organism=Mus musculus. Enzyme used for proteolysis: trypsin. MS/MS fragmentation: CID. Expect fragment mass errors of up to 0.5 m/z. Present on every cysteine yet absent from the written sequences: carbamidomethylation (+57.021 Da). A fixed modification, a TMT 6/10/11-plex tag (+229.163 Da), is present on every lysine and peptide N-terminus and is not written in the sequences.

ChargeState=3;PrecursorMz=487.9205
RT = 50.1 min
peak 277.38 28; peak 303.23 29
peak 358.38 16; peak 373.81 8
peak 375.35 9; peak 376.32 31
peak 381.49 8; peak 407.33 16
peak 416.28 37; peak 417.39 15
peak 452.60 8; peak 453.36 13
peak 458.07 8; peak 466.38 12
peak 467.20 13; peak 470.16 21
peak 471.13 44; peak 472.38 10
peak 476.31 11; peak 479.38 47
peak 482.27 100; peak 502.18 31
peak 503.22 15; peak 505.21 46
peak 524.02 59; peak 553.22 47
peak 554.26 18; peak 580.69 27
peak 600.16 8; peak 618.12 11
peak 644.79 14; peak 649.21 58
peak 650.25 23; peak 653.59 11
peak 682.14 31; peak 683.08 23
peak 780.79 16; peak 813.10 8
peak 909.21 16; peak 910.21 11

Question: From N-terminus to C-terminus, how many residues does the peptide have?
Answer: 10 residues.

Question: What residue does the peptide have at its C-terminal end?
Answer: R (arginine).

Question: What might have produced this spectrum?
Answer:
  SANFMEHIQR (prob. 0.99)

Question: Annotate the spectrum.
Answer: 303.23 y2+ | 407.33 y6++ | 416.28 y3+ | 502.18 b3+ | 524.02 b7++ | 553.22 y4+ | 554.26 y4+ M+1 | 580.69 b8++ | 644.79 b9++ | 649.21 b4+ | 650.25 b4+ M+1 | 682.14 y5+ | 813.10 y6+ | 909.21 b6+ | 910.21 b6+ M+1

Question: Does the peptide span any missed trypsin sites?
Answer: Zero missed sites.

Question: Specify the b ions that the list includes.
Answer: b3, b4, b6, b7, b8 and b9.